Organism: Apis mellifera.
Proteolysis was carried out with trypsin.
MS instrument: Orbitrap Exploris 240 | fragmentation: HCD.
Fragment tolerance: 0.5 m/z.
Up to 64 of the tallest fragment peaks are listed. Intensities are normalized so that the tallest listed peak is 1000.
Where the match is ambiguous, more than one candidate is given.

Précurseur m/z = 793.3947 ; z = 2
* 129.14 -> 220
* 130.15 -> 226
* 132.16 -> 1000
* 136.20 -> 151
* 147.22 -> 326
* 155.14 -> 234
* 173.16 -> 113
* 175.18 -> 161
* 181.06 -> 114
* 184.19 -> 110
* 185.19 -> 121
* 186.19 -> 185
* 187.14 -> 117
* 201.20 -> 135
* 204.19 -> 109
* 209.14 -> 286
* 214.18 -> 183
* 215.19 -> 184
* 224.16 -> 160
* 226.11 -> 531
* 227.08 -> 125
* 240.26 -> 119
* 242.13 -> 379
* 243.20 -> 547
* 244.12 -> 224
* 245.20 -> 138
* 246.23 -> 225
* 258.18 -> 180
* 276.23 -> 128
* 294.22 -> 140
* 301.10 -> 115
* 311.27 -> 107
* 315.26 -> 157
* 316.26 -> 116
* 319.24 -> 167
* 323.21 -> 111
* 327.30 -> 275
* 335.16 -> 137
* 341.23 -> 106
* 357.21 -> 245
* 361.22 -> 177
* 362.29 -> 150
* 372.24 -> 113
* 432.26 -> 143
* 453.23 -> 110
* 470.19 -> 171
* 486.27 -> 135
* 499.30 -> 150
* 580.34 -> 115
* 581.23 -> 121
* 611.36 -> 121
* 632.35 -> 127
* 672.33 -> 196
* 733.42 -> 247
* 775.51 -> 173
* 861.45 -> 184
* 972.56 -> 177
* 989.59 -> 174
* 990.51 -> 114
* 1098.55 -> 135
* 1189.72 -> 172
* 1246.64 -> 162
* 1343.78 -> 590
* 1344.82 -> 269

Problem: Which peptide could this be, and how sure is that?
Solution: NQPGSIQQTEQEVK (confidence 99%)

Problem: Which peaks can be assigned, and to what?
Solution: 1343.78 -> y12; 243.20 -> b2; 226.11 -> b2-NH3; 147.22 -> y1; 1344.82 -> y12 M+1; 733.42 -> y6; 130.15 -> y1-NH3; 246.23 -> y2; 129.14 -> y1-H2O; 215.19 -> a2; 861.45 -> y7; 972.56 -> y8-NH3; 989.59 -> y8; 1189.72 -> y10; 1246.64 -> y11; 632.35 -> y5; 580.34 -> b6-NH3; 990.51 -> y8 M+1; 323.21 -> b3-NH3

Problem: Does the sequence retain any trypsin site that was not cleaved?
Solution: Count: 0.

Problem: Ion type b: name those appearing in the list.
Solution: b2.